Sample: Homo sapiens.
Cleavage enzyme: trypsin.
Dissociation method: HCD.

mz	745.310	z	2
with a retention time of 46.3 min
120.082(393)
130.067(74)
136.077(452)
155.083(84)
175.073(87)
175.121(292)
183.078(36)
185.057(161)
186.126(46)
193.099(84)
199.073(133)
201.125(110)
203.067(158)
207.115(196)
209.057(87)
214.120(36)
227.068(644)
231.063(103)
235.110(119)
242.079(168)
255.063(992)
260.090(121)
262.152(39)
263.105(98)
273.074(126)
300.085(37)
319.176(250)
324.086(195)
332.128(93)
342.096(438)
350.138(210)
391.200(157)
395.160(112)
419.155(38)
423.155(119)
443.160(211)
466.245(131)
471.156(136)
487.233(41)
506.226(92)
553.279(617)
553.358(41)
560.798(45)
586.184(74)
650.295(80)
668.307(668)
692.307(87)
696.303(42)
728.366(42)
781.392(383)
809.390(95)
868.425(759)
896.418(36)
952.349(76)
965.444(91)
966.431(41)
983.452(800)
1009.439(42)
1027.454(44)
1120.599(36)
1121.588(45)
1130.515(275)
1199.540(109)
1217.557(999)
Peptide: [+42.0106]-DDSFDSLDSFGSR
Match confidence: fairly confident, 90%
Modified residues: acetylation on the N-terminus
Elemental formula: C62H88N16O27
Calculated monoisotopic mass: 1488.6005 Da
Protein: LIM and calponin homology domains-containing protein 1 (LIMCH1, Q9UPQ0)
Position in protein: 199-211
Protein's organism: Homo sapiens
Measured neutral mass: 1488.605 Da
Order taken from the database: D1-D2
Annotation:
| m/z | ion |
|---|---|
| 175.12 | y1 +R |
| 262.15 | y2 +S |
| 319.18 | y3 +G |
| 466.25 | y4 +F |
| 553.28 | y5 +S |
| 668.31 | y6 +D |
| 781.39 | y7 +L |
| 391.20 | y7²⁺ |
| 868.43 | y8 +S |
| 983.45 | y9 +D |
| 1130.52 | y10 +F |
| 1217.56 | y11 +S |
| 273.07 | b2 +[+42.0106]-DD |
| 650.30 | y6-H2O |
| 965.44 | y9-H2O |
| 966.43 | y9-NH3 |
| 1199.54 | y11-H2O |
| 255.06 | b2-H2O |
| 342.10 | b3-H2O |
| 175.07 | int. DS-CO |
| 185.06 | int. DS-H2O |
| 201.13 | int. SL |
| 203.07 | int. DS |
| 207.12 | int. SF-CO |
| 235.11 | int. SF |
| 263.11 | int. FD |
| 332.13 | int. DSF-H2O |
| 350.14 | int. DSF |
| 120.08 | F immonium |